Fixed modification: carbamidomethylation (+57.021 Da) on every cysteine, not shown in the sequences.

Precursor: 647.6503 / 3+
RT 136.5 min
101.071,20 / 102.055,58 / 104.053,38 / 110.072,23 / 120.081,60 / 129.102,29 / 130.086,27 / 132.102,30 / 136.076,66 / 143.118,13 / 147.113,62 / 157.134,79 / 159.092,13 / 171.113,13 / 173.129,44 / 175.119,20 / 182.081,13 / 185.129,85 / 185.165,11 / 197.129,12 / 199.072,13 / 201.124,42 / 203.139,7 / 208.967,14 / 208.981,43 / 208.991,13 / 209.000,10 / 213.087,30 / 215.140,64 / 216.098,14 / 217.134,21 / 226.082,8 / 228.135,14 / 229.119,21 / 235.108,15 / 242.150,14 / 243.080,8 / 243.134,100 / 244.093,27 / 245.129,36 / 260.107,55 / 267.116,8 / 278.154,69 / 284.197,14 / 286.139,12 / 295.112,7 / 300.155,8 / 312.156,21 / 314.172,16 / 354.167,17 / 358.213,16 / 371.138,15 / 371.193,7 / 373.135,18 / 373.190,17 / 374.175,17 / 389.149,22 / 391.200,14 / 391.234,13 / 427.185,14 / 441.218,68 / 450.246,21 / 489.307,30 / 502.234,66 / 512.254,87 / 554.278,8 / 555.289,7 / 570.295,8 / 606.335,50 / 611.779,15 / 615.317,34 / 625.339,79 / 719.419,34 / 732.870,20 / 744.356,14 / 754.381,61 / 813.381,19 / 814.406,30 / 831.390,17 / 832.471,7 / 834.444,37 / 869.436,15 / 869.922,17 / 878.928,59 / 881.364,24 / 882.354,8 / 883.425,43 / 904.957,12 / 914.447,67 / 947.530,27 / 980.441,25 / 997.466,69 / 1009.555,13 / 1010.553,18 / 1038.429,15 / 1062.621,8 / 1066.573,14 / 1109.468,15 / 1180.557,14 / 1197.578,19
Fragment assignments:
147.113  y1
278.154  y2
441.218  y3
512.254  y4
625.339  y5
754.381  y6
883.425  y7
997.466  y8
1197.578  y10
243.134  b2
374.175  b3
502.234  b4
615.317  b5
744.356  b6
831.390  b7
129.102  y1-18
130.086  y1-17
980.441  y8-17
1180.557  y10-17
813.381  b7-18
215.140  a2
157.134  int. LA-28
173.129  int. SL-28
185.129  int. LA
201.124  int. SL
216.098  int. NE-28
226.082  int. NE-18
228.135  int. LN
235.108  int. AY
242.150  int. QI
244.093  int. NE
260.107  int. MQ
267.116  int. YM-28
295.112  int. YM
314.172  int. ELA
371.138  int. EMQ-18
371.193  int. QIE
373.135  int. NEE
373.190  int. MQI
389.149  int. EMQ
101.071  immonium Q
102.055  immonium E
104.053  immonium M
136.076  immonium Y
Putative peptide: LEMQIESLNEELAYMK (firm, 99%)
PTMs: none | Molecular formula: C84H137N19O29S2 | Monoisotopic mass: 1939.9271 Da | Share of listed intensity explained: 60% | Cleavages seen: 14 of 15 | Measured neutral mass: 1939.929 Da | Order not shown by the fragments: L1-E2

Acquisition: Material from Homo sapiens was analysed. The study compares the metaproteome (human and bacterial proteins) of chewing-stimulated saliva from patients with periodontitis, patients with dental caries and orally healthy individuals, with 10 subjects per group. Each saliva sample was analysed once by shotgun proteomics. Sample details: material: stimulated saliva; extract: LysC and trypsin digest; method: nano-LC C18 reversed phase, Q Exactive HF, top12 DDA HCD. These are HCD spectra.